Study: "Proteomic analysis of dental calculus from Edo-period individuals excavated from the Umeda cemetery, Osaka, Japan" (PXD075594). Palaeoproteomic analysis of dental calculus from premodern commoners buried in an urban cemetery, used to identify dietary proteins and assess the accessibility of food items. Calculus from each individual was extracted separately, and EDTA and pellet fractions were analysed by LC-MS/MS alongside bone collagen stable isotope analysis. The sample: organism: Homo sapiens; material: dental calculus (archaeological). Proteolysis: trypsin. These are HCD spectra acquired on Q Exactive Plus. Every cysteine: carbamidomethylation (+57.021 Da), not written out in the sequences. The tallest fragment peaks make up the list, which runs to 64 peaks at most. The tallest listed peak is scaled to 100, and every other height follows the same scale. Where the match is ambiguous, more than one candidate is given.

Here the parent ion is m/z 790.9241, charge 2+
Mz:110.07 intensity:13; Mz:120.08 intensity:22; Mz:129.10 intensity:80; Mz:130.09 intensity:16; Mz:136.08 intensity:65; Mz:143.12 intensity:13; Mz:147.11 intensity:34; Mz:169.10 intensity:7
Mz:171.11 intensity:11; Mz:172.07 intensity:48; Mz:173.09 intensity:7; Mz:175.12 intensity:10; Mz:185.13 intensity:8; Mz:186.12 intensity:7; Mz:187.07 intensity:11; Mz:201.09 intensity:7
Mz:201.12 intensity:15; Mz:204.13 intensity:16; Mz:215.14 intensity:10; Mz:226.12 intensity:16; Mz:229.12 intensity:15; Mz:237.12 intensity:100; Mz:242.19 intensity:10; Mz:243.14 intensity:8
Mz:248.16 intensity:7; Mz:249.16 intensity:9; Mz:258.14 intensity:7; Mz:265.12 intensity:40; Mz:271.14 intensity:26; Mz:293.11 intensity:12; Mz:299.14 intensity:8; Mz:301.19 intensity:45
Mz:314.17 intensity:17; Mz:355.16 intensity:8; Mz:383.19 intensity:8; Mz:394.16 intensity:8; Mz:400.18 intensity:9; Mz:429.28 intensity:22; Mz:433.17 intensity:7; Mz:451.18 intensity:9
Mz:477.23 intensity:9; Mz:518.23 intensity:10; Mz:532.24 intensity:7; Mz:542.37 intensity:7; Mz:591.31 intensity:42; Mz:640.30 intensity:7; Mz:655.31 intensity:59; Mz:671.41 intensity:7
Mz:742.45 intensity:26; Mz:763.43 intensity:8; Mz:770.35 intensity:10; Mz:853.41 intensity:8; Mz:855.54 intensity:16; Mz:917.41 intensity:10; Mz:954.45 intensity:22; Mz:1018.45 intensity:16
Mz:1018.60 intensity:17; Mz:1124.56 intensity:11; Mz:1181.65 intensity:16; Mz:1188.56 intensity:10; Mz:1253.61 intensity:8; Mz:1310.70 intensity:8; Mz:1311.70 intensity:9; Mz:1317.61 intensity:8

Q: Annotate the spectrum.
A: 147.11 (y1) | 204.13 (y2) | 301.19 (y3) | 429.28 (y4) | 542.37 (y5) | 671.41 (y6) | 742.45 (y7) | 855.54 (y8) | 1018.60 (y9) | 1181.65 (y10) | 1310.70 (y11) | 172.07 (b2) | 271.14 (b3) | 400.18 (b4) | 129.10 (y1-H2O) | 130.09 (y1-NH3) | 186.12 (y2-H2O) | 243.14 (a3) | 314.17 (int. IAE) | 477.23 (int. YIAE) | 136.08 (immonium Y) | 1311.70 (y11 M+1)

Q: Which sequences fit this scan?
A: {"GNVEYYIAEIKPGK": "90%"}